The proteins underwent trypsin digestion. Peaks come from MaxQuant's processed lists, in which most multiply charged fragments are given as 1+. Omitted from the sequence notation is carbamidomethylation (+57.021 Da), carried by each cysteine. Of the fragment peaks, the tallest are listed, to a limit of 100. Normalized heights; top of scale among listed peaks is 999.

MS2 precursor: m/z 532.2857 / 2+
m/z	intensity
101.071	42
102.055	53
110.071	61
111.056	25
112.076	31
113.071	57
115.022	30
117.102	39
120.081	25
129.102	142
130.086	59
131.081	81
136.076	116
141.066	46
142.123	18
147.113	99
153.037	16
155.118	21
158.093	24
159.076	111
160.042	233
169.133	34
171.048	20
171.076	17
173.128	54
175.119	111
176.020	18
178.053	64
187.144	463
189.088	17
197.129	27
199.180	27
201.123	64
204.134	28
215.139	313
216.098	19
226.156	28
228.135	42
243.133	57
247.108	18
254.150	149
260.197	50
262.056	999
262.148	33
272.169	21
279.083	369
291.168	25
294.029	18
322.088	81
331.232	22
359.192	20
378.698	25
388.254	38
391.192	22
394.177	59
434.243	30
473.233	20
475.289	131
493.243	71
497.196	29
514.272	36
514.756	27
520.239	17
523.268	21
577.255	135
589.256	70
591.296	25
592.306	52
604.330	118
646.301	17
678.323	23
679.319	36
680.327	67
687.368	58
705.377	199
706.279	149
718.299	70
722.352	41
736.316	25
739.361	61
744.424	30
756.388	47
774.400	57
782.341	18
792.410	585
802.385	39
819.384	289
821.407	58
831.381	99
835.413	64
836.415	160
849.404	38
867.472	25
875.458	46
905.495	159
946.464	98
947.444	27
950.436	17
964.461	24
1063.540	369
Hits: {"GTLSTESGALK": 0.99}
Calculated monoisotopic mass: 1062.5557 Da | Backbone bonds with an ion: 9 of 10 | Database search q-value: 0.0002
Matched peaks: 102.055 (imm(E)), 129.102 (y1-H2O), 130.086 (y1-NH3), 131.081 (a2), 141.066 (b2-H2O), 147.113 (y1), 159.076 (b2), 216.098 (int. SGA), 254.150 (b3-H2O), 260.197 (y2), 331.232 (y3), 359.192 (b4), 388.254 (y4), 475.289 (y5), 604.330 (y6), 687.368 (y7-H2O), 705.377 (y7), 774.400 (y8-H2O), 792.410 (y8), 905.495 (y9)